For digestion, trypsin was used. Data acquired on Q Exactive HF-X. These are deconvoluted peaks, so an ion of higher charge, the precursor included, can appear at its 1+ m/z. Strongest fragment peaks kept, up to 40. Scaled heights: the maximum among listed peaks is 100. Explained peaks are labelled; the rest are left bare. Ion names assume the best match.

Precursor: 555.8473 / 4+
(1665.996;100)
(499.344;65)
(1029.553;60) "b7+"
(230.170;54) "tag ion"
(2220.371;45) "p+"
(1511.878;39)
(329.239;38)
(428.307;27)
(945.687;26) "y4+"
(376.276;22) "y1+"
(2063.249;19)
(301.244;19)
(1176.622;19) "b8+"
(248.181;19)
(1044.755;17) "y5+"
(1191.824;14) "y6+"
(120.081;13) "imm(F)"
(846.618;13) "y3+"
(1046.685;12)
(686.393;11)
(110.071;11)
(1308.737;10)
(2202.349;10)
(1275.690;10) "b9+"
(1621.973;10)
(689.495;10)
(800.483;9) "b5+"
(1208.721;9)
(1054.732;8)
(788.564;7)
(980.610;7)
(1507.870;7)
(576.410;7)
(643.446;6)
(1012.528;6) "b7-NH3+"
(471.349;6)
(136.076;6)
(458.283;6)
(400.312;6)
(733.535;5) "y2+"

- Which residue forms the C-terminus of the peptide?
  Lysine, K.

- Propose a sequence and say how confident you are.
  [TMT6plex]-RATLENDFVVLK[TMT6plex]K[TMT6plex] (99%)

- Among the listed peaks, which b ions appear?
  b5, b7, b8 and b9.

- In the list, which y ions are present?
  y1, y2, y3, y4, y5 and y6.

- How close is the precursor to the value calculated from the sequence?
  From the calculated m/z, 555.8475, an error of -0.4 ppm follows.